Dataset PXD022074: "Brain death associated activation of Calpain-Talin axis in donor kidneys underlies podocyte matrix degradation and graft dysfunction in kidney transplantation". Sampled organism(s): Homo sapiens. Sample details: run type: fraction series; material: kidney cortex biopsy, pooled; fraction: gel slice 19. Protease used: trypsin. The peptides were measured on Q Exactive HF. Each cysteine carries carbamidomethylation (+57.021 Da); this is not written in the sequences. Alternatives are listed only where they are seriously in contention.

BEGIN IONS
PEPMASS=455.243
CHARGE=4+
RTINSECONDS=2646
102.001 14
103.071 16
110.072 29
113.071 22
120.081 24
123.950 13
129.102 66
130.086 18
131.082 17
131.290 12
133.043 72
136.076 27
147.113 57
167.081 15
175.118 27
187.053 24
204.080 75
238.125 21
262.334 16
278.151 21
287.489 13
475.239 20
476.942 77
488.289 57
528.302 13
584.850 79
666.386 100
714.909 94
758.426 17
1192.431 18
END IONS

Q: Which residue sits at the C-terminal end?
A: The residue is arginine (R).

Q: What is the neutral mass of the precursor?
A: 1816.943 Da = 4 × (m/z − 1.00728).

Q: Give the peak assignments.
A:
| m/z | ion |
|---|---|
| 175.118 | y1 +R |
| 475.239 | y3 +HY |
| 238.125 | y3^2 |
| 528.302 | y8^2 |
| 584.850 | y9^2 +L |
| 666.386 | y10^2 +Y |
| 714.909 | y11^2 +P |
| 476.942 | y11^3 |
| 758.426 | y12^2 +S |
| 133.043 | a1 |
| 204.080 | a2 |
| 110.072 | immonium H |
| 136.076 | immonium Y |

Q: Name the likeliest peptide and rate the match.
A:
1. CAASPYLRPLTLHYR [confident, 99%]

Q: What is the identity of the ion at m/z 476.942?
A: m/z 476.942, ion y11^3, the last 11 residues (PYLRPLTLHYR), charge 3+.